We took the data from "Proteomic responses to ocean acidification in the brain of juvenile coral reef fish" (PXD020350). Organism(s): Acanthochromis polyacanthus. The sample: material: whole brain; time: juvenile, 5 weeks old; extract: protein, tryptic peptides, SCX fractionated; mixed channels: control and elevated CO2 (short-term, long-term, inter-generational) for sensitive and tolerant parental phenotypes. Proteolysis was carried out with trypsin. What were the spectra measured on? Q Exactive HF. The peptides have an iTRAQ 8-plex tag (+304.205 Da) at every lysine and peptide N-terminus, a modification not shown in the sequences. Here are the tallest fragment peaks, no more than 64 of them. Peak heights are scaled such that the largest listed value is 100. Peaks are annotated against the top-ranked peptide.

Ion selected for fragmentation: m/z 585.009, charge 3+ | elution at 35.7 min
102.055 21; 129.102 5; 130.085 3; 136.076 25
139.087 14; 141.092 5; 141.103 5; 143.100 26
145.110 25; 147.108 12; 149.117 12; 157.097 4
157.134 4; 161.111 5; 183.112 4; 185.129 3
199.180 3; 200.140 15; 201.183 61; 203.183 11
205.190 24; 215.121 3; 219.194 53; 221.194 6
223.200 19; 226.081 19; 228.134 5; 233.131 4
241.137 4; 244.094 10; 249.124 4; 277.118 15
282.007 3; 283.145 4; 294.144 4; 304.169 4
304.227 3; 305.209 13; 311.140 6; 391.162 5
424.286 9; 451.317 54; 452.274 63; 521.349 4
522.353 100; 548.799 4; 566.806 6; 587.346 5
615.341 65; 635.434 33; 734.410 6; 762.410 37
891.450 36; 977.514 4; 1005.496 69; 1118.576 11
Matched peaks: y1 +K = 451.317 | y2 +A = 522.353 | y3 +L = 635.434 | b1 +F = 452.274 | b2 +Y = 615.341 | b3 +F = 762.410 | b4 +E = 891.450 | b5 +N = 1005.496 | b6 +L = 1118.576 | a1 = 424.286 | a2 = 587.346 | a3 = 734.410 | internal-LA-CO = 157.134 | internal-LA = 185.129 | internal-NL-CO = 200.140 | internal-EN-H2O = 226.081 | internal-NL = 228.134 | internal-EN = 244.094 | internal-FE-CO = 249.124 | internal-FE = 277.118 | internal-YF-CO = 283.145 | internal-YF = 311.140 | internal-FEN = 391.162 | E immonium = 102.055 | Y immonium = 136.076 | whole tag = 305.209
Best match: FYFENLLAK [0.99]
PTMs: only the fixed ones
Share of listed intensity explained: 65%
Backbone bonds with an ion: 8 of 8
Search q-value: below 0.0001
Measured neutral mass: 1752.005 Da